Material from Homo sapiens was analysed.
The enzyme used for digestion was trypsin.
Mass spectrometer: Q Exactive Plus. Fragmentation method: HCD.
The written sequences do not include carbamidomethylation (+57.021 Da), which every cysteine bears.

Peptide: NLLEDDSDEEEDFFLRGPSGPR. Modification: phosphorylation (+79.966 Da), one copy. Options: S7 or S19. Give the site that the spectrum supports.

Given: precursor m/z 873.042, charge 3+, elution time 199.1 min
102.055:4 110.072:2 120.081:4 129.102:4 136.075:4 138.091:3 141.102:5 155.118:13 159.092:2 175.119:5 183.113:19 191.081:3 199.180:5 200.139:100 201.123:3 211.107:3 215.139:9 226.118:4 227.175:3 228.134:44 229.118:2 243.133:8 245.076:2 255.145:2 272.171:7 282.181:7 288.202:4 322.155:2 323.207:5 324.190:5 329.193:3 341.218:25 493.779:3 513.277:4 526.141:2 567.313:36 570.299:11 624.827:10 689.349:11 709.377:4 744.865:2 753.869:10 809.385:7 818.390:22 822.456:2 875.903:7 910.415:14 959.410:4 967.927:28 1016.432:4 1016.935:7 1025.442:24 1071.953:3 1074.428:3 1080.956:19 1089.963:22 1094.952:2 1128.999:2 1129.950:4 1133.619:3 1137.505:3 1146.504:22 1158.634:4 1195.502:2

The ions y10^2+ at 567.313, y12^2+ at 689.349 and y14^2+ at 818.390 fit S7 and not S19. The peptide is NLLEDDS(ph)DEEEDFFLRGPSGPR; the site is S7.

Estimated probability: 99%
Peak identities: 175.119: y1, 272.171: y2, 329.193: y3, 513.277: y5, 570.299: y6, 493.779: y9^2+, 1133.619: y10, 567.313: y10^2+, 624.827: y11^2+, 689.349: y12^2+, 753.869: y13^2+, 818.390: y14^2+, 875.903: y15^2+, 959.410: y16^2+, 1074.428: y18^2+, 1195.502: y20^2+, 228.134: b2, 341.218: b3, 255.145: y2-NH3, 709.377: y7-NH3, 822.456: y8-NH3, 744.865: y13-H2O^2+, 809.385: y14-H2O^2+, 910.415: y16-H3PO4^2+, 967.927: y17-H3PO4^2+, 1025.442: y18-H3PO4^2+, 1089.963: y19-H3PO4^2+, 1129.950: y19-H2O^2+, 1146.504: y20-H3PO4^2+, 211.107: b2-NH3, 323.207: b3-H2O, 324.190: b3-NH3, 200.139: a2, 199.180: internal-LL-CO, 215.139: internal-LE-CO, 227.175: internal-LL, 243.133: internal-LE, 245.076: internal-ED, 102.055: E immonium, 120.081: F immonium